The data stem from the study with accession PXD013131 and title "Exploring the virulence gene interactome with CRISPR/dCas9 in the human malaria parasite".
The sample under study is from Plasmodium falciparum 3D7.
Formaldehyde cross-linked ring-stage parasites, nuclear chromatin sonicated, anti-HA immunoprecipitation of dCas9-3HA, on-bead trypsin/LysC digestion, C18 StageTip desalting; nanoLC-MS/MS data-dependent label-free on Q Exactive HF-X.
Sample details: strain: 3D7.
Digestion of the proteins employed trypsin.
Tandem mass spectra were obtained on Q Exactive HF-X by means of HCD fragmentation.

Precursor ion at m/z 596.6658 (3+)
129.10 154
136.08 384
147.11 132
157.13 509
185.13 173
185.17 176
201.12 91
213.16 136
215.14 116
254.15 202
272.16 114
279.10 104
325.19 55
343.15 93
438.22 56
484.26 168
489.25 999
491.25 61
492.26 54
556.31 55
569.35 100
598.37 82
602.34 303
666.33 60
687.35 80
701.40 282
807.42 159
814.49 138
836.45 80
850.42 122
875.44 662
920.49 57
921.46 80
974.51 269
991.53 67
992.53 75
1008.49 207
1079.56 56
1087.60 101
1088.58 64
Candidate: VRNNIYDVLVIPGGMK [90%]
Calculated monoisotopic mass: 1786.9764 Da | Mass error: -0.4 ppm | Cleavages seen: 7 of 15 | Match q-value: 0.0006 | Taxon: Plasmodium falciparum | Stretches of unproven order: V1-N4, I5-D7, P12-M15
Fragment annotation: 489.25 is y5; 875.44 is b7; 136.08 is immonium Y; 602.34 is y6; 701.40 is y7; 974.51 is b8; 185.17 is int. VL-28; 484.26 is b4; 129.10 is y1-18; 814.49 is y8; 213.16 is int. VL; 147.11 is y1; 279.10 is int. YD; 1087.60 is b9; 343.15 is int. PGGM; 836.45 is y15-17(2+); 491.25 is int. IYDV; 438.22 is b7(2+); 325.19 is int. IPGG